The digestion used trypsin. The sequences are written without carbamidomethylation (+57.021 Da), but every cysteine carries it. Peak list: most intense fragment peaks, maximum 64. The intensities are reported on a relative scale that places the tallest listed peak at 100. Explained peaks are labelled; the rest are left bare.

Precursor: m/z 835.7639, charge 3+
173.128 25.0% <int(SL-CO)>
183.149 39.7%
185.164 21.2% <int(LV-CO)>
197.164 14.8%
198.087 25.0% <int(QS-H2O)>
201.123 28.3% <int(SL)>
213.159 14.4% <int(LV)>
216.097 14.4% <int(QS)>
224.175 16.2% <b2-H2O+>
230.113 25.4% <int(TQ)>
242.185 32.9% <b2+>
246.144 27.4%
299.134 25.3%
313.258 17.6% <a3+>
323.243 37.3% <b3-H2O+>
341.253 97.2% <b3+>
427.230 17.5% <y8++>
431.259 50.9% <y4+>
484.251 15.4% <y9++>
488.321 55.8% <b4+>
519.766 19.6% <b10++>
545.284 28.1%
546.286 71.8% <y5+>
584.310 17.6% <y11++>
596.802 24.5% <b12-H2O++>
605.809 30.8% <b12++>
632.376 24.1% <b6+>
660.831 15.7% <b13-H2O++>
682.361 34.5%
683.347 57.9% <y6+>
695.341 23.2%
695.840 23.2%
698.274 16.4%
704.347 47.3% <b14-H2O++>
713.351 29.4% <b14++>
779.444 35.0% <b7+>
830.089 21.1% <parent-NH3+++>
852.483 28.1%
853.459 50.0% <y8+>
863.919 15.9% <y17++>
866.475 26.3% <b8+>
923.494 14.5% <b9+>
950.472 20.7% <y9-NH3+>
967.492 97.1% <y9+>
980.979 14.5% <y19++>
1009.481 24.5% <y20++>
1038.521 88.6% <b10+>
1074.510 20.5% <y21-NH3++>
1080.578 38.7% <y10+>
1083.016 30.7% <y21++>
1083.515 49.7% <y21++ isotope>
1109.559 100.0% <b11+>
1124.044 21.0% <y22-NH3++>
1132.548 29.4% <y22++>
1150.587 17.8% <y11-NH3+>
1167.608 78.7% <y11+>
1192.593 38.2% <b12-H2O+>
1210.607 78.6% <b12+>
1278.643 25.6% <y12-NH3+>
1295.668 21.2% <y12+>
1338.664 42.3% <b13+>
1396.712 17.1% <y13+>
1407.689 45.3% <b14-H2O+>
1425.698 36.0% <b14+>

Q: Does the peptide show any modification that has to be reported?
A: Affirmative: deamidation on N20.

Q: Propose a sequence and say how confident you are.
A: KLVFGSFSGDATQSLNGLHN[Deamidated]GNLK
Reliability: confident, 99%

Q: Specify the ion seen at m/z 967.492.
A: The signal at m/z 967.492 corresponds to y9+, namely the last 9 residues (NGLHNGNLK), charge 1+.

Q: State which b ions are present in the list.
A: b2, b3, b4, b6, b7, b8, b9, b10, b11, b12, b13 and b14.